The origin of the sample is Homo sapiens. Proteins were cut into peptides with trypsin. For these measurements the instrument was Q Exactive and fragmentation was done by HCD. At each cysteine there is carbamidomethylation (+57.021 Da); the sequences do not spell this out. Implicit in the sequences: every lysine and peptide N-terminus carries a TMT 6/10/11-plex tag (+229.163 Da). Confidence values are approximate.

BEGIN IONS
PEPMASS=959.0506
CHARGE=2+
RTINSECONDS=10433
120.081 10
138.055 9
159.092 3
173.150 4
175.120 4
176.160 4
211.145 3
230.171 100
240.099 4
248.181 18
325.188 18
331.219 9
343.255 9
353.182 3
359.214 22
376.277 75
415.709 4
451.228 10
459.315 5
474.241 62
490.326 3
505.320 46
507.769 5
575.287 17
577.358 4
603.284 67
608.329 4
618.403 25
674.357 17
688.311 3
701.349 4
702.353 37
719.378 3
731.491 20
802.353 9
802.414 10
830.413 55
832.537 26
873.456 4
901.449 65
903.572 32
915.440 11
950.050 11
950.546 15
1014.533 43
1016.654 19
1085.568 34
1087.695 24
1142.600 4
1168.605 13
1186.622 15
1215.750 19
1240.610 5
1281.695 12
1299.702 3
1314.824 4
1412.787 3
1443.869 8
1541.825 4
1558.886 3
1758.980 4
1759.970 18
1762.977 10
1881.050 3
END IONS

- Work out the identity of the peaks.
  376.28: y1+ +K
505.32: y2+ +E
618.40: y3+ +I
731.49: y4+ +L
832.54: y5+ +T
903.57: y6+ +A
1016.65: y7+ +I
1087.70: y8+ +A
1215.75: y9+ +Q
1314.82: y10+ +V
1443.87: y11+ +E
1558.89: y12+ +D
359.21: b1+ +E
474.24: b2+ +D
603.28: b3+ +E
702.35: b4+ +V
830.41: b5+ +Q
901.45: b6+ +A
1014.53: b7+ +I
1085.57: b8+ +A
1186.62: b9+ +T
1299.70: b10+ +L
1412.79: b11+ +I
1541.83: b12+ +E
1168.61: b9-H2O+
1281.70: b10-H2O+
331.22: a1+
575.29: a3+
674.36: a4+
802.41: a5+
873.46: a6+
950.05: parent-H2O++
950.55: parent-NH3++
230.17: intact tag

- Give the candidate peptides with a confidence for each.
  EDEVQAIATLIEK - 99%

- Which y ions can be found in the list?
  y1, y2, y3, y4, y5, y6, y7, y8, y9, y10, y11 and y12.